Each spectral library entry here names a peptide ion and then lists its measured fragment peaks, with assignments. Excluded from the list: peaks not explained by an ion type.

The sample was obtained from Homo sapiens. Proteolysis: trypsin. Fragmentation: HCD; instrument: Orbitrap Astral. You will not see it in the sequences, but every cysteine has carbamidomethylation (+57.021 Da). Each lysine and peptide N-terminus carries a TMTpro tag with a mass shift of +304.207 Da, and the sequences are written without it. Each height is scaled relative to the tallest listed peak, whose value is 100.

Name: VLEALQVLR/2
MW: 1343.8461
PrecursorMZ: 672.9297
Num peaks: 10
175.118 100 y1+
271.176 41 y2-NH3+
288.200 15 y2+
404.287 43 b1+
517.368 25 b2+
646.411 39 b3+
699.451 91 y6+
717.443 86 b4+
830.531 52 b5+
941.582 51 y8+
How sure: very high

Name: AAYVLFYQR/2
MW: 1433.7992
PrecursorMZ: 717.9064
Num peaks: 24
112.087 18 R-NH3 immonium
120.081 47 F immonium
136.076 94 Y immonium
157.107 17 y1-H2O+
158.092 29 y1-NH3+
175.118 90 y1+
286.150 35 y2-NH3+
305.213 20 whole tag
334.175 34 internal AYV
348.256 16 a1+
376.253 29 b1+
447.258 29 internal AYVL
447.289 39 b2+
449.216 26 y3-NH3+
466.238 20 y3+
596.282 35 y4-NH3+
610.349 45 b3+
613.308 35 y4+
709.424 100 b4+
822.504 73 b5+
825.470 16 y6+
969.572 15 b6+
988.523 25 y7+
1059.565 19 y8+
How sure: very high

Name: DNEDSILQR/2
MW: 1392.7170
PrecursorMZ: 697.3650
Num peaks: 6
175.119 56 y1+
305.213 9 whole tag
420.241 9 b1+
616.377 100 y5+
978.464 10 b6+
1202.565 7 b8-NH3+
How sure: high

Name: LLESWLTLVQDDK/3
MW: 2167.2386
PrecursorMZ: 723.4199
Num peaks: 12
159.091 51 W immonium
418.297 28 b1+
451.318 26 y1+
531.379 44 b2+
566.347 19 y2+
660.424 18 b3+
681.371 14 y3+
747.457 100 b4+
809.431 63 y4+
908.498 36 y5+
915.525 28 b5-H2O+
933.532 61 b5+
How sure: very high